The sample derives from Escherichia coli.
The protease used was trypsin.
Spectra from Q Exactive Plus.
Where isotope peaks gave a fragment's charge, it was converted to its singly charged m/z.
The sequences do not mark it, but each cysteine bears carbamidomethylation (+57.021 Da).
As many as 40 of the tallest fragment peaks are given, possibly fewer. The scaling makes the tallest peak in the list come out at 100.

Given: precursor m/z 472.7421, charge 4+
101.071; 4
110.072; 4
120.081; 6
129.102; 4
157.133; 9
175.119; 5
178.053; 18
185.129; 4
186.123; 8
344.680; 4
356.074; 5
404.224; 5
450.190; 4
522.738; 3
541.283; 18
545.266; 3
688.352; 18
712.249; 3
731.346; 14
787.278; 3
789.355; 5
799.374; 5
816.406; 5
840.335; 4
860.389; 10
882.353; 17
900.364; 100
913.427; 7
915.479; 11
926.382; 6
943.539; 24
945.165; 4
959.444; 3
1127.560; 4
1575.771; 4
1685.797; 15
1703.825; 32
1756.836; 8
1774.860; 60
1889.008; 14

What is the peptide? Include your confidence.
LAQERYPDVQFHQTR [near certain, 99%]

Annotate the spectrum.
1774.860 [y14]; 1703.825 [y13]; 688.352 [y5]; 541.283 [y4]; 915.479 [y7]; 157.133 [a2]; 1756.836 [y14-18]; 120.081 [immonium F]; 816.406 [y6]; 175.119 [y1]; 404.224 [y3]; 1575.771 [y12]; 344.680 [y5^2+]; 185.129 [b2]; 1127.560 [y9]; 101.071 [immonium Q]; 110.072 [immonium H]

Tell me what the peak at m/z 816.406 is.
The annotation at m/z 816.406 is y6, which stands for the last 6 residues (QFHQTR), charge 1+.